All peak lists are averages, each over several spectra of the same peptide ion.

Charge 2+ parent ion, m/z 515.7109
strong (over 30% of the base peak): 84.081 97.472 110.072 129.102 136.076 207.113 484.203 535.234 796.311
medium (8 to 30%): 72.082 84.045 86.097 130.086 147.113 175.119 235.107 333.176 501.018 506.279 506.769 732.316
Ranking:
  AYNM(+15.99)SN(+0.98)GEK | high, 98%
Chemical formula: C41H63N11O18S | Bonds covered: 4 of 8 | From protein: Quinoprotein glucose dehydrogenase (gcd, P15877) | Protein's organism: Escherichia coli
Interpreted peaks:
207.11 a2
136.08 imm(Y)
129.10 y1-H2O
84.08 imm(K-NH3)
796.31 y7
535.23 y5
147.11 y1
732.32 y7-CH4SO
235.11 b2
333.18 y3
84.05 imm(E-H2O)
130.09 y1-NH3

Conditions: The biological material was derived from Escherichia coli. Fragmented by HCD.